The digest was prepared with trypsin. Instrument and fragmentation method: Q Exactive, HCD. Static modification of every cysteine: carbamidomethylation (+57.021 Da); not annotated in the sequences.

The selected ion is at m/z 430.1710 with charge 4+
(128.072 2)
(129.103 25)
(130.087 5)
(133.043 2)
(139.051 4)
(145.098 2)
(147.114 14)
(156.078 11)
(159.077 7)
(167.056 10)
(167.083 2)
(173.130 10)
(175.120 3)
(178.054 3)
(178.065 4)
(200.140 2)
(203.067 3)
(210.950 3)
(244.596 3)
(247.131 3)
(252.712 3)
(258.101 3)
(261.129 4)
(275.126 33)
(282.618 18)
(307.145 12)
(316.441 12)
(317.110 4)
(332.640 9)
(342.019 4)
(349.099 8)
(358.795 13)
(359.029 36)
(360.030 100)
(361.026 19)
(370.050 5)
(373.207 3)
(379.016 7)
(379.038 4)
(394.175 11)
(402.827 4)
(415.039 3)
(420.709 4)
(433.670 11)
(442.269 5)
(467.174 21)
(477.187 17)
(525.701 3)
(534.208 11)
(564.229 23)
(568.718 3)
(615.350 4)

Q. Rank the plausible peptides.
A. HHHHDSDSNSPCCK
Est. probability: 99%
Not ruled out: none

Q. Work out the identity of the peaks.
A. 129.103 [y1-H2O+], 130.087 [y1-NH3+], 133.043 [immonium C(cam)], 147.114 [y1+], 247.131 [a2+], 275.126 [b2+], 282.618 [y4++], 307.145 [y2+], 317.110 [int. DSN], 332.640 [b5++], 394.175 [b3-H2O+], 433.670 [b7++], 467.174 [y3+], 477.187 [b8++], 534.208 [b9++], 564.229 [y4+], 568.718 [b10-H2O++]

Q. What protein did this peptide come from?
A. Multiple myeloma tumor-associated protein 2 (MMTAG2, Q9BU76), residues 226 to 239.

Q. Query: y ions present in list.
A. y1, y2, y3 and y4.

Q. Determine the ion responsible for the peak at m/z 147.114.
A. m/z 147.114 is due to y1+, that is, the last residue (K), charge 1+.

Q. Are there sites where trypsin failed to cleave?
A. Zero missed sites.